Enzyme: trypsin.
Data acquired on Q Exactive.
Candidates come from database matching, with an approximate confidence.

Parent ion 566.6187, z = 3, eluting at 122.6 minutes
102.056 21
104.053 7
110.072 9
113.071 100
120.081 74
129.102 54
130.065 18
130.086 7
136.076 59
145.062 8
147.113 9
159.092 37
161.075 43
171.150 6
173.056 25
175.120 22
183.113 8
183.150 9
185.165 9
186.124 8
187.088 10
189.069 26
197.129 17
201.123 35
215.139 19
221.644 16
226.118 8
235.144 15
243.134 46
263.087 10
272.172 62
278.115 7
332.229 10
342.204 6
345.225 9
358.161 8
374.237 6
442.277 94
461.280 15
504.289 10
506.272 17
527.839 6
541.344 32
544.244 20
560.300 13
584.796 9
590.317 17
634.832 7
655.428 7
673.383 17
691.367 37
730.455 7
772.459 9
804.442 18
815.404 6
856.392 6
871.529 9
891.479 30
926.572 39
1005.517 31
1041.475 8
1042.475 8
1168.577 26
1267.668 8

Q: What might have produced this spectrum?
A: {"GMLEVYNSLTEEGKK": "99%"}

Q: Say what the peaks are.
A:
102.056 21 E immonium
104.053 7 M immonium
110.072 9 ?
113.071 100 ?
120.081 74 ?
129.102 54 y1-H2O
130.065 18 ?
130.086 7 y1-NH3
136.076 59 Y immonium
145.062 8 ?
147.113 9 y1
159.092 37 ?
161.075 43 a2
171.150 6 ?
173.056 25 ?
175.120 22 ?
183.113 8 ?
183.150 9 ?
185.165 9 ?
186.124 8 ?
187.088 10 ?
189.069 26 b2
197.129 17 ?
201.123 35 ?
215.139 19 ?
221.644 16 ?
226.118 8 ?
235.144 15 ?
243.134 46 ?
263.087 10 ?
272.172 62 ?
278.115 7 ?
332.229 10 y3
342.204 6 int LEV
345.225 9 ?
358.161 8 ?
374.237 6 ?
442.277 94 ?
461.280 15 y4
504.289 10 ?
506.272 17 ?
527.839 6 ?
541.344 32 ?
544.244 20 ?
560.300 13 ?
584.796 9 y10++
590.317 17 y5
634.832 7 ?
655.428 7 ?
673.383 17 ?
691.367 37 y6
730.455 7 ?
772.459 9 ?
804.442 18 y7
815.404 6 ?
856.392 6 ?
871.529 9 ?
891.479 30 y8
926.572 39 ?
1005.517 31 y9
1041.475 8 ?
1042.475 8 ?
1168.577 26 y10
1267.668 8 y11

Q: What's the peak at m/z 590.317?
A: For m/z 590.317, the assignment is y5: the last 5 residues (EEGKK), charge 1+.